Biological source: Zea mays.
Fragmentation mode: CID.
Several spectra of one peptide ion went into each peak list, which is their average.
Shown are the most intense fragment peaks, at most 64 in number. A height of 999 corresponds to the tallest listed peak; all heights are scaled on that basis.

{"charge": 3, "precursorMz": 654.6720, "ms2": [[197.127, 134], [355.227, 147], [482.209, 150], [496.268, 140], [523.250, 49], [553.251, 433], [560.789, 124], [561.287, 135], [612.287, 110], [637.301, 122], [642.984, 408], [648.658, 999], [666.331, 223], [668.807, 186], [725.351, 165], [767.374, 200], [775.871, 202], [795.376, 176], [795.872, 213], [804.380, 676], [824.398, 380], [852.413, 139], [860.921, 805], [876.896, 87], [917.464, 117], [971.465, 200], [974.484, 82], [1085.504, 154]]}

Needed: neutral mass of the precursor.
From (m/z − 1.00728) × 3 we get 1960.994 Da.

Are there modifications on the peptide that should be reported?
Yes. Present: carbamidomethylation on C16.

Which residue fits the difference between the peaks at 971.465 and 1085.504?
For a gap of 114.039, the match is asparagine (N), with residue mass 114.043.

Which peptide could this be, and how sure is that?
* QLLGTINHNFGTLAFC[+57.0215]R (0.99)

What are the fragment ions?
precursor-H2O^3+ at 648.658; y15^2+ at 860.921; y14^2+ at 804.380; y4 at 553.251; y7 at 824.398; y5 at 666.331; y14-NH3^2+ at 795.872; y13^2+ at 775.871; y8 at 971.465; y6 at 767.374; y11^2+ at 668.807; y14-H2O^2+ at 795.376; y12^2+ at 725.351; y9 at 1085.504; y3 at 482.209; b3 at 355.227; b9^2+ at 496.268; y15-NH3^2+ at 852.413; b10-NH3^2+ at 561.287; b10-H2O^2+ at 560.789; y16^2+ at 917.464; b9-NH3 at 974.484

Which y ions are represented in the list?
y3, y4, y5, y6, y7, y8, y9, y11, y12, y13, y14, y15 and y16.